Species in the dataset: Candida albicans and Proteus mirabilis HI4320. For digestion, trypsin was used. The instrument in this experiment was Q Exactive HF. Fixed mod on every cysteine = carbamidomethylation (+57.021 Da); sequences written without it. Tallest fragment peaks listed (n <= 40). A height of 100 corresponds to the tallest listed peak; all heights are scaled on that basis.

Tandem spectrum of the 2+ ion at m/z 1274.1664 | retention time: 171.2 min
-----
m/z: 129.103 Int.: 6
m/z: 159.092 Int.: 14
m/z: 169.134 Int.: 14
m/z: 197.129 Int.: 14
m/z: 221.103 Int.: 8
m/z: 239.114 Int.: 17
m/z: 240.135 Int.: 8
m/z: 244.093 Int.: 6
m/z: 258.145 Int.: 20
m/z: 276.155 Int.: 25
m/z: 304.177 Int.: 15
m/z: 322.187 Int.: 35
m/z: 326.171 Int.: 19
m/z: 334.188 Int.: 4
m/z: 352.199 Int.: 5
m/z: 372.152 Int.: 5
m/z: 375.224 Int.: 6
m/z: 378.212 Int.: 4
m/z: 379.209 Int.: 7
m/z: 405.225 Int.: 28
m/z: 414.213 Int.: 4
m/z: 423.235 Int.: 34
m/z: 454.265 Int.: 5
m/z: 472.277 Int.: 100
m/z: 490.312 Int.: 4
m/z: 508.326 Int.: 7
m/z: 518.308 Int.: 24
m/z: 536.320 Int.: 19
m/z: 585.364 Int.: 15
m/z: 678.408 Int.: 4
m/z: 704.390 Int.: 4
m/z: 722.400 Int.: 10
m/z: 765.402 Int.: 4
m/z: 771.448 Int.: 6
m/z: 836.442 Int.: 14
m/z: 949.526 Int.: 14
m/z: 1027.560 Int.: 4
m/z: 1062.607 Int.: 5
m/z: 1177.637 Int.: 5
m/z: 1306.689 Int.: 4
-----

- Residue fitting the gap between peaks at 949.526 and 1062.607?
  The spacing of 113.081 matches leucine or isoleucine (L/I), whose residue mass is 113.084.

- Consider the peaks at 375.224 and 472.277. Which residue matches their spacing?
  The gap is 97.053, which matches proline (P), residue mass 97.053.

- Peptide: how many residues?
  Peptide length = 21 residues.

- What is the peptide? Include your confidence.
  1. AIHTLWNILDEVDQQWLPVEK, 0.99

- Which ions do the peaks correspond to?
  - 129.103: y1-H2O
- 159.092: immonium W
- 169.134: int. PV-CO
- 197.129: int. PV
- 221.103: int. HT-H2O
- 239.114: int. HT
- 244.093: int. DQ
- 258.145: y2-H2O
- 276.155: y2
- 304.177: b3-H2O
- 322.187: b3
- 326.171: int. PVE
- 334.188: int. IHT-H2O
- 352.199: int. IHT
- 372.152: int. DQQ
- 375.224: y3
- 405.225: b4-H2O
- 414.213: int. LWN
- 423.235: b4
- 454.265: y4-H2O
- 472.277: y4
- 508.326: a5
- 518.308: b5-H2O
- 536.320: b5
- 585.364: y5
- 704.390: b6-H2O
- 722.400: b6
- 771.448: y6
- 836.442: b7
- 949.526: b8
- 1027.560: y8
- 1062.607: b9
- 1177.637: b10
- 1306.689: b11